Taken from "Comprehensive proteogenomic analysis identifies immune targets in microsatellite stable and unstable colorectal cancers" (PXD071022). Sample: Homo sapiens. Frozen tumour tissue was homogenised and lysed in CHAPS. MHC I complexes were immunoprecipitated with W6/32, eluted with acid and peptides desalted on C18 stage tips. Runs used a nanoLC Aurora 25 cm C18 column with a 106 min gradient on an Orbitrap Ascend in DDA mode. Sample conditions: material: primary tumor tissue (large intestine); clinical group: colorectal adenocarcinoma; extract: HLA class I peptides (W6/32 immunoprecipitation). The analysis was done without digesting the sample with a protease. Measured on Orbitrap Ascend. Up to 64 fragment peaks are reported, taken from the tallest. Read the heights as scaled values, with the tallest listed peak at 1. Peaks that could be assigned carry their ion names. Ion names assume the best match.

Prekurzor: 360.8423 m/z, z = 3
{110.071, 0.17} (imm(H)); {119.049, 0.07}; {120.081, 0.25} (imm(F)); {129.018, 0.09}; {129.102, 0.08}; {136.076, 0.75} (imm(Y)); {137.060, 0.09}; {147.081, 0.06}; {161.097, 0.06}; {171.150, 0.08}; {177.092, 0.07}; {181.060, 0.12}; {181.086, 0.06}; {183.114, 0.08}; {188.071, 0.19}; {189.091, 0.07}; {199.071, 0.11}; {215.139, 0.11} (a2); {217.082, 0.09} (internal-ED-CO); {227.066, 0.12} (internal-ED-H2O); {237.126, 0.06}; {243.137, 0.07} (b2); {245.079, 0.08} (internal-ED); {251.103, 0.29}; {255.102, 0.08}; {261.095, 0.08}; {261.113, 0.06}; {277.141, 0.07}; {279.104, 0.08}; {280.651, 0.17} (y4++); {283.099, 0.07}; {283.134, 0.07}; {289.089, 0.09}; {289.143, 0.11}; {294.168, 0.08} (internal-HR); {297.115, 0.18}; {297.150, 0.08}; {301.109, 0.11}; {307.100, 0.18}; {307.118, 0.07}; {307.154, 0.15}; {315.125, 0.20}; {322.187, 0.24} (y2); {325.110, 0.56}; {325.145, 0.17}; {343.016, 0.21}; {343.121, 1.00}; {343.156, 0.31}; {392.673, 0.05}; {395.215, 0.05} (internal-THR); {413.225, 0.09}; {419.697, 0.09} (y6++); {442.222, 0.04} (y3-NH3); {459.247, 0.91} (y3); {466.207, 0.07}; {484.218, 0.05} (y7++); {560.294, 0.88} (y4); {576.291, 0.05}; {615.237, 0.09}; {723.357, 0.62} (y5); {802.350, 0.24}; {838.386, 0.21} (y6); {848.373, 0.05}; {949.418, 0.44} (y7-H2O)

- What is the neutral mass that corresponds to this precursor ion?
  It is 1079.505 Da, since (m/z − 1.00728) × 3 gives that value.

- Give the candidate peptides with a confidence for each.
  IEDYTHRF
Probability correct: 99%

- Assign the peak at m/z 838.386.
  At m/z 838.386 the ion is y6, which denotes the last 6 residues (DYTHRF), charge 1+.

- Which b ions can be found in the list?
  b2.

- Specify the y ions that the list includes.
  y2, y3, y4, y5, y6 and y7.

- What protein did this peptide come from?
  Protein SCAI (SCAI, Q8N9R8), residues 209 to 216.